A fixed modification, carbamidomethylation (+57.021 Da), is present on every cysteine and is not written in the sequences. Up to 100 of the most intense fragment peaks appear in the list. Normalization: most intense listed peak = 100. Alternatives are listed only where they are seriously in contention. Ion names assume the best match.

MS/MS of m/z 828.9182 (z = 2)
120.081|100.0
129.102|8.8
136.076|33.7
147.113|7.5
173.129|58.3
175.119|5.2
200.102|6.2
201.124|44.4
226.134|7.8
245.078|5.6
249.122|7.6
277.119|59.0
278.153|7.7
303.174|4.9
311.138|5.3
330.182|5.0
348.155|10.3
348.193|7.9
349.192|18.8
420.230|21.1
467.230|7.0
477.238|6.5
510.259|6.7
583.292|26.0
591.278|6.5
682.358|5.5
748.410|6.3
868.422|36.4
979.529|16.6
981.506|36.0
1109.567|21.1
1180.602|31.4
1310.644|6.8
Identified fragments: 120.081 [Imm-F], 129.102 [y1-H2O+], 136.076 [Imm-Y], 147.113 [y1+], 173.129 [a2+], 200.102 [internal AQ], 201.124 [b2+], 249.122 [internal FE-CO], 277.119 [internal FE], 278.153 [y2+], 330.182 [b3-H2O+], 348.155 [internal FEA], 348.193 [b3+], 349.192 [y3+], 420.230 [y4+], 477.238 [b4+], 583.292 [y5+], 682.358 [y6+], 868.422 [y8+], 981.506 [y9+], 1109.567 [y10+], 1180.602 [y11+]
Putative peptide: SLFEAQIDAVYAAMK
How sure: 99%
Other possibilities: none
Modified residues: none
Calculated monoisotopic mass: 1655.8229 Da
Share of listed intensity explained: 88%
Bonds covered: 12 of 14
Source protein: glucan endo-1,3-beta-D-glucosidase (LOC101265618, A0A3Q7J5D6)
Species: Solanum lycopersicum
Measured neutral mass: 1655.822 Da
Order not fixed by the main ion series: S1-L2, D8-A9

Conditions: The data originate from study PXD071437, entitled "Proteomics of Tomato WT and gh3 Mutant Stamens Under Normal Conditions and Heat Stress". Organism of origin: Solanum lycopersicum. Sample conditions: strain: Micro-Tom; material: stamens from 10 mm floral buds. The sample was digested using trypsin. The mass spectrometer used for acquisition was Q Exactive.